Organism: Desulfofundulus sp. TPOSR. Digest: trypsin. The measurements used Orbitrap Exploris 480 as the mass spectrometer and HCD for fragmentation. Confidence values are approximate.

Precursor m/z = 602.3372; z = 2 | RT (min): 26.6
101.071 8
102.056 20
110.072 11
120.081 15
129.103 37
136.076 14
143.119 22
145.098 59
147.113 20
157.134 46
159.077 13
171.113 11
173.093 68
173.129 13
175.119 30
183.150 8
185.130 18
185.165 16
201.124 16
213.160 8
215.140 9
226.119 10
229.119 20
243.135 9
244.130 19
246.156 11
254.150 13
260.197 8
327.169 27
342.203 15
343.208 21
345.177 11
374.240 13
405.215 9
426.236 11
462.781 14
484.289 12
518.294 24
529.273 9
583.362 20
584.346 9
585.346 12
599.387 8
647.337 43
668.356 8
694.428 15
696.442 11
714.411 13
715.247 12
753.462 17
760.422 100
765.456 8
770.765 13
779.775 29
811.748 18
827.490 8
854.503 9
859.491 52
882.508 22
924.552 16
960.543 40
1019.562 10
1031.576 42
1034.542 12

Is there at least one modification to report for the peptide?
Negative.

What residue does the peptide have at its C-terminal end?
Arginine, written R.

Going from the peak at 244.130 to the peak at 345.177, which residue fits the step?
Between the peaks lies a gap of 101.047, matching threonine (T), for which the residue mass is 101.048.

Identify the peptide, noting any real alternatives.
TAATVLELTER
Chance of being right: 99%
Close rivals: none in contention

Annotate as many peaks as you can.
[(102.056, "immonium E"), (145.098, "a2"), (173.093, "b2"), (173.129, "int. TV-28"), (175.119, "y1"), (185.165, "int. VL-28"), (201.124, "int. TV"), (213.160, "int. VL"), (215.140, "int. LT"), (226.119, "b3-18"), (243.135, "int. LE"), (244.130, "b3"), (327.169, "b4-18"), (342.203, "int. VLE"), (345.177, "b4"), (426.236, "b5-18"), (518.294, "y4"), (647.337, "y5"), (760.422, "y6"), (859.491, "y7"), (960.543, "y8"), (1031.576, "y9")]

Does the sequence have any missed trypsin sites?
It has none.

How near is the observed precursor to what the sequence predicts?
Since the calculated m/z is 602.3326, the error works out to +7.6 ppm.

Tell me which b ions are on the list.
b2, b3 and b4.

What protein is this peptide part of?
Putative ABC transport system ATP-binding protein (SAMN02745219_02678, A0A1M6JRC8, Desulfofundulus thermosubterraneus), residues 183 to 193.